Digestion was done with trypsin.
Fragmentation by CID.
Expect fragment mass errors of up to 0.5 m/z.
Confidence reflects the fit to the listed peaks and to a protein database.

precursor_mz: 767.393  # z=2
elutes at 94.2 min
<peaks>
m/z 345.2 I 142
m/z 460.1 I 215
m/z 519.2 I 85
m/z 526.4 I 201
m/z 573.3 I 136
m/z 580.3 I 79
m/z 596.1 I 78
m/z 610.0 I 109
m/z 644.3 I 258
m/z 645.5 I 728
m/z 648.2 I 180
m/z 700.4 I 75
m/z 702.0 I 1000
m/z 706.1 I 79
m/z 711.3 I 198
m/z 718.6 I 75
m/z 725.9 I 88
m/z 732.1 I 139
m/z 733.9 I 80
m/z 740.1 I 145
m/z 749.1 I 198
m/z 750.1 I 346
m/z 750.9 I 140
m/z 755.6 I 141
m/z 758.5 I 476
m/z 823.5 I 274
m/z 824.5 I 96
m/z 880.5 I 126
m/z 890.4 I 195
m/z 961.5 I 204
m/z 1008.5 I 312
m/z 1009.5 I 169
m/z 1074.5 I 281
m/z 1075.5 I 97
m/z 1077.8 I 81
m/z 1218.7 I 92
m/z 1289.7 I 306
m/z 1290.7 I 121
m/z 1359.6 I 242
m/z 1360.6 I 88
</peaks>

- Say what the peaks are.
  - y3, 345.2
- y4, 460.1
- y5, 573.3
- y6, 644.3
- b4, 519.2
- b5, 648.2
- b7, 890.4
- b8, 961.5
- b9, 1074.5
- b12, 1359.6
- prec-H2O++, 758.5
- b9 isotope, 1075.5
- b12 isotope, 1360.6

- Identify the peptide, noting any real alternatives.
  [Acetyl]-SEFLELEALDGIR (0.99)

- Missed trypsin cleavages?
  Missed sites: 0.

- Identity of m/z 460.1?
  The annotation at m/z 460.1 is y4, which stands for the last 4 residues (DGIR), charge 1+.

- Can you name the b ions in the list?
  b4, b5, b7, b8, b9 and b12.

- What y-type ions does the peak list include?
  y3, y4, y5 and y6.